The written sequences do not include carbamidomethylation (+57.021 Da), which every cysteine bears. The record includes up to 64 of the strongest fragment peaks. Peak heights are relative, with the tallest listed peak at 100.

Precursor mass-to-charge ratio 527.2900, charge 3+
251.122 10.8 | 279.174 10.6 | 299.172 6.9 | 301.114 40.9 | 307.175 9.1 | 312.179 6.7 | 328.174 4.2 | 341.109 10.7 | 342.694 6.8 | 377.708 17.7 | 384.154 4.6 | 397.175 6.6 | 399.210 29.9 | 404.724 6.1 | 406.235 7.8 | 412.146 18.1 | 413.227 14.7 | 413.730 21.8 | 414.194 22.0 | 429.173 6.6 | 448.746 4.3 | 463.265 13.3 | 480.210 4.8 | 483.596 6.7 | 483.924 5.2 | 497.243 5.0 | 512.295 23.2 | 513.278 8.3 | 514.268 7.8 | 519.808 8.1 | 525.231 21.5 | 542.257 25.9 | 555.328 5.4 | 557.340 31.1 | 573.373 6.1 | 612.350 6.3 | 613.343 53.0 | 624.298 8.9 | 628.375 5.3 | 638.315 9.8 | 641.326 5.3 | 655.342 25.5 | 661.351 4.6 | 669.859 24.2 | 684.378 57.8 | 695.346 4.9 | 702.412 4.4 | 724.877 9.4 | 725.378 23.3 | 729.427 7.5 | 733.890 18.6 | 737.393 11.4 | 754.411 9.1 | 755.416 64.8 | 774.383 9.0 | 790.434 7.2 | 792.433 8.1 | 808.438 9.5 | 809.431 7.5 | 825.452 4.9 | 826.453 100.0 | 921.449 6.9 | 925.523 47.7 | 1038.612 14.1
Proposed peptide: IQDNALVAAATLSHR
Confidence in the match: 0.99
Not ruled out: none
PTMs: none
Elemental formula: C67H114N22O22
Theoretical neutral mass: 1578.8478 Da
Intensity explained: 73%
Cleavages seen: 13 of 14
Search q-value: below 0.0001
Protein's organism: Myxococcus xanthus
Neutral mass: 1578.848 Da
Stretches of unproven order: H14-R15
Marked peaks:
* 299.17 = int(NAL)
* 301.11 = int(DNA)
* 307.18 = y5++
* 312.18 = y2+
* 342.69 = y6++
* 399.21 = y3+
* 404.72 = y8-H2O++
* 413.73 = y8++
* 429.17 = int(QDNA)
* 463.27 = y9++
* 512.30 = y4+
* 519.81 = y10++
* 525.23 = b5-NH3+
* 542.26 = b5+
* 555.33 = y11++
* 612.35 = y12++
* 613.34 = y5+
* 638.32 = b6-NH3+
* 655.34 = b6+
* 661.35 = y13-NH3++
* 669.86 = y13++
* 684.38 = y6+
* 724.88 = y14-H2O++
* 725.38 = y14-NH3++
* 733.89 = y14++
* 737.39 = b7-NH3+
* 754.41 = b7+
* 755.42 = y7+
* 790.43 = precursor++
* 808.44 = y8-H2O+
* 809.43 = y8-NH3+
* 825.45 = b8+
* 826.45 = y8+
* 925.52 = y9+
* 1038.61 = y10+

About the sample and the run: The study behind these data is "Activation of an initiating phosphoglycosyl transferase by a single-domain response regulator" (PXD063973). The analysed material came from Myxococcus xanthus DK 1622. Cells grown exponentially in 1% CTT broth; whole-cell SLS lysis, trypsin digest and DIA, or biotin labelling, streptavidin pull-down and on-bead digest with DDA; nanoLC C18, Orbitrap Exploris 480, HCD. Experimental condition: strain: DK1622 background; material: cells. Cleaved with trypsin. The instrument in this experiment was Orbitrap Exploris 480; ions were fragmented by HCD.